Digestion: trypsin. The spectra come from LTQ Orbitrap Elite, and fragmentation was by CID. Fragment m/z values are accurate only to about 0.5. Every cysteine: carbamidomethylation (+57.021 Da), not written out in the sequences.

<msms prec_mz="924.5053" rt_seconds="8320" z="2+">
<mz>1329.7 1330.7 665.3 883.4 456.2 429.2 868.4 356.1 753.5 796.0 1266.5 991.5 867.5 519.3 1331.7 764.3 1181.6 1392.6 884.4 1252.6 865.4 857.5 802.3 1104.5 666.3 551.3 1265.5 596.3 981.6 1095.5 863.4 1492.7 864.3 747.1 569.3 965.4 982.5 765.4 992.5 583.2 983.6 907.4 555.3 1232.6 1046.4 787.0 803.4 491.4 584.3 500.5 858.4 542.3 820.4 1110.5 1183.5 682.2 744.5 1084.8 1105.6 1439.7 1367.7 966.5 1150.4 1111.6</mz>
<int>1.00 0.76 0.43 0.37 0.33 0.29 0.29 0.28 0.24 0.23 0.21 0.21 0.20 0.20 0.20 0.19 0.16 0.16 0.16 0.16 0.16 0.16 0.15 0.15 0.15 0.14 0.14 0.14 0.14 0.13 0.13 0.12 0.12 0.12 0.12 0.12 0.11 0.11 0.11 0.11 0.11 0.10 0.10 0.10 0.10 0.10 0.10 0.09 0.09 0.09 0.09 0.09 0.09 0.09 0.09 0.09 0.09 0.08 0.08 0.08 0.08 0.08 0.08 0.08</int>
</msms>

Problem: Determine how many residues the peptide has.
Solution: Residues: 17.

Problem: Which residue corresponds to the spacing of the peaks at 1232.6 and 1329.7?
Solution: The two peaks differ by 97.1; this matches proline (P), residue mass 97.1.

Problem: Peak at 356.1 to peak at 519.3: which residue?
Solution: The step is 163.2; tyrosine (Y) has residue mass 163.1 and matches it.

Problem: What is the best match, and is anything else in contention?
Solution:
* LIEYPGALQVVNFAEGK (prob. 0.99)

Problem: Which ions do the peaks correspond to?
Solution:
551.3: y5
665.3: y6
764.3: y7
863.4: y8
991.5: y9
1104.5: y10
1232.6: y12
1329.7: y13
1492.7: y14
747.1: y14(2+)
356.1: b3
519.3: b4
857.5: b8
1183.5: b11
666.3: y6 iso1
765.4: y7 iso1
858.4: b8 iso1
992.5: y9 iso1
1105.6: y10 iso1
1330.7: y13 iso1